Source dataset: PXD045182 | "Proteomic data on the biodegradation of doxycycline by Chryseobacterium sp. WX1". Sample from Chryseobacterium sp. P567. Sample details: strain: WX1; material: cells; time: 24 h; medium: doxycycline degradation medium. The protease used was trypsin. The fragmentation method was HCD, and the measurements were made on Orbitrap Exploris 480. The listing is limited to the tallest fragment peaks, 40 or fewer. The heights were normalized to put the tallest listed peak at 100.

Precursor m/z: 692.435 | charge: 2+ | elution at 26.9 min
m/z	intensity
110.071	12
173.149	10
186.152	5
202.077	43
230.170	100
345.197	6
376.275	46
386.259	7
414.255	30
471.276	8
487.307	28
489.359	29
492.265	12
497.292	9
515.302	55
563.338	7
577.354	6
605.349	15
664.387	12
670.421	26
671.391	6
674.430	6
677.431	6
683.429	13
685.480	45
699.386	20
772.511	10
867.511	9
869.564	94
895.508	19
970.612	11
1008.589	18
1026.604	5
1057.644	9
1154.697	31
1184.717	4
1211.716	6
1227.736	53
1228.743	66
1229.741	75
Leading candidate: [+229.1629]-PSTPSPVLK[+229.1629] (99%)
Modified residues: a TMT 6/10/11-plex tag on the N-terminus and a TMT 6/10/11-plex tag on K9 | Intensity explained: 58% | Protein: L,D-transpeptidase (EU348_21835, A0A411DU91) | Protein positions: 266-274 | Order taken from the database: P6-V7
Labelled peaks: 230.170 cleaved tag, 376.275 y1, 386.259 a2, 414.255 b2, 487.307 a3, 489.359 y2, 497.292 b3-H2O, 515.302 b3, 671.391 a5, 683.429 precursor-H2O 2+, 685.480 y4, 699.386 b5, 772.511 y5, 867.511 a7, 869.564 y6, 895.508 b7, 970.612 y7, 1008.589 b8, 1057.644 y8